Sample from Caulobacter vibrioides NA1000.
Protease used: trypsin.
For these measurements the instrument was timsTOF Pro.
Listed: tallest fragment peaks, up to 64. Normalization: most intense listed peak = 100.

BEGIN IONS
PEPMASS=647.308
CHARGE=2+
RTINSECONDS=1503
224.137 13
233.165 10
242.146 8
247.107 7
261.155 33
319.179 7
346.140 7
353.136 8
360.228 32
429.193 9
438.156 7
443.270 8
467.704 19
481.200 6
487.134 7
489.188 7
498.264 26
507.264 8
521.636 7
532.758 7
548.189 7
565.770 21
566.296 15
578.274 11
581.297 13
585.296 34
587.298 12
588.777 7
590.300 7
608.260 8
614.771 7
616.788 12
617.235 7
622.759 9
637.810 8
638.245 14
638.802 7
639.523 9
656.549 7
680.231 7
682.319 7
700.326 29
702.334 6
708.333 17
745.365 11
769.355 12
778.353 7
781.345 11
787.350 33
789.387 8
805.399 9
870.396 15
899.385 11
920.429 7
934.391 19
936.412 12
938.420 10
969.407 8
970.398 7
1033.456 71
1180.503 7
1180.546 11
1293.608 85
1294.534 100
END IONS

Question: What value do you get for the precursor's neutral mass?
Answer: M = (m/z − 1.00728) × 2 = 1292.601 Da.

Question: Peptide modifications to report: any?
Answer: Yes, it carries oxidation on M4.

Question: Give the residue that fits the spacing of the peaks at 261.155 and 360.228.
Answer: The spacing of 99.073 matches valine (V), whose residue mass is 99.068.

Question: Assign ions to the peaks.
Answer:
498.264  y4
585.296  y5
700.326  y6
787.350  y7
934.391  y8
467.704  y8^2+
1033.456  y9
1180.546  y10
261.155  b2
360.228  b3
507.264  b4
682.319  y6-18
769.355  y7-18
870.396  y8-64
778.353  b7-18
233.165  a2
638.802  parent-17^2+
1293.608  parent

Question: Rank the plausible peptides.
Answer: LFVM[Oxidation]SDSPPER
Match confidence: secure